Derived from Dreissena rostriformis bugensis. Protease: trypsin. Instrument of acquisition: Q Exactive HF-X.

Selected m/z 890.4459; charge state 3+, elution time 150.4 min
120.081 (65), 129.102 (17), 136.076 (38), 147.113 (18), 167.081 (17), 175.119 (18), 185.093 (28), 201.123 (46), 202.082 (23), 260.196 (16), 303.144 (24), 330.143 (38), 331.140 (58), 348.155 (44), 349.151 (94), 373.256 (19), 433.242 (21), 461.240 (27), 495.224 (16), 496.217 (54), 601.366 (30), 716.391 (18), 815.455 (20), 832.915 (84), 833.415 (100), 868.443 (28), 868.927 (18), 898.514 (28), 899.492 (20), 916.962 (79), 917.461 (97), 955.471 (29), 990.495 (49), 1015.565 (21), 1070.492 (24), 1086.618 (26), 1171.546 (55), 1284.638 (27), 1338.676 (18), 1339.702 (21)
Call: DLPSYLFPAPS(+27.99)DHDASIVDIDVVR
ID confidence: 35%
Neutral mass: 2668.316 Da
Peak labels: 175.119 = y1 +R | 373.256 = y3 +VV | 601.366 = y5 +ID | 716.391 = y6 +D | 815.455 = y7 +V | 1015.565 = y9 +SI | 1086.618 = y10 +A | 1338.676 = y12 +HD | 833.415 = y15^2+ +PS(+27.99)D | 868.927 = y16^2+ +A | 917.461 = y17^2+ +P | 201.123 = a2 | 330.143 = internal-PSY-H2O | 348.155 = internal-PSY | 461.240 = internal-LPSY | 120.081 = immonium F | 136.076 = immonium Y